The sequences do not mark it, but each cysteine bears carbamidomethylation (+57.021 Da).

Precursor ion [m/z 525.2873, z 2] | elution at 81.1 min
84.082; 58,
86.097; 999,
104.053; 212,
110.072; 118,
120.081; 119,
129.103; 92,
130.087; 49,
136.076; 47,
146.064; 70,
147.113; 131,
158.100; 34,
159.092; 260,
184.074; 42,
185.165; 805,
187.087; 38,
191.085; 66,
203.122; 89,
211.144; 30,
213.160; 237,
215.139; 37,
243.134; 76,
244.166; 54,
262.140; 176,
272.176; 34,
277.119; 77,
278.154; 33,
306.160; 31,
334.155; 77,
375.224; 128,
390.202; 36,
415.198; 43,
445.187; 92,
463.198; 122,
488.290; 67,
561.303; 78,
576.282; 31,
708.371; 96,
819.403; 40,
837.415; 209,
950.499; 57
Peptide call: VLEFWIDK [confident]
Modifications: none
Chemical formula: C52H76N10O13
Monoisotopic mass: 1048.5593 Da
Order not fixed by the main ion series: none
Peak annotations:
86.10 → immonium L/I
185.17 → a2+
159.09 → immonium W
213.16 → b2+
837.42 → y6+
262.14 → y2+
147.11 → y1+
375.22 → y3+
463.20 → internal EFW
120.08 → immonium F
708.37 → y5+
445.19 → internal EFW-H2O
129.10 → y1-H2O+
561.30 → y4+
334.16 → internal FW
277.12 → internal EF
243.13 → internal LE
84.08 → immonium K-NH3
950.50 → y7+
130.09 → y1-NH3+
415.20 → internal WID
819.40 → y6-H2O+
215.14 → internal LE-CO
390.20 → internal LEF
306.16 → internal FW-CO
576.28 → internal LEFW

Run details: The proteins underwent trypsin digestion. What were the spectra measured on? Q Exactive.